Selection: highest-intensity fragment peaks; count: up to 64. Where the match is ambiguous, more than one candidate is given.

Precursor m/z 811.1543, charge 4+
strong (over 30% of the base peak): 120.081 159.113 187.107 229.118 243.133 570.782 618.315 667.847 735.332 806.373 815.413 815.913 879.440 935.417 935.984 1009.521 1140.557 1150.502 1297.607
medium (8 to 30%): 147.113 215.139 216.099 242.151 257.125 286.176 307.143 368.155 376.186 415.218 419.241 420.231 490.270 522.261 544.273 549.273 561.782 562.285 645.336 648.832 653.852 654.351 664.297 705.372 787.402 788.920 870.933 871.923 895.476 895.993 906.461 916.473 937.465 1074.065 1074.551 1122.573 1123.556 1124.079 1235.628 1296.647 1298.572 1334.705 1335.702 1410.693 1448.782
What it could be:
- LELC(cam)AVHALNNVLQQQLFSQEAADEIC(cam)K: probable
Elemental formula: C139H225N39O46S2
Monoisotopic mass: 3240.5907 Da
Explained intensity: 29%
Protein match: Josephin-2 (JOSD2, Q8TAC2)
Position in protein: 21-48
Order taken from the database: L1-E2, L3-N11, L13-Q16, L17-F18, S19-Q20
Assigned peaks: 806.373 y7, 120.081 imm. F, 1150.502 y10, 243.133 b2, 935.417 y8, 618.315 b11²⁺, 667.847 b12²⁺, 735.332 y6, 307.143 y2, 664.297 y5, 215.139 a2, 1335.702 b12 13C, 916.473 b16²⁺, 1334.705 b12, 147.113 y1, 549.273 y4, 420.231 y3, 1235.628 b11

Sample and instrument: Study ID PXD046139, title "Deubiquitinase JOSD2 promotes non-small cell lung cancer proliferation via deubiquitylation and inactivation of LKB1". Organism: Homo sapiens. The study asks how the deubiquitinase JOSD2 promotes non-small cell lung cancer growth, and it identifies LKB1 as a substrate whose kinase activity JOSD2 suppresses. Proteins were cut into peptides with trypsin. Instrument used: Q Exactive Plus. Fragmentation used: HCD.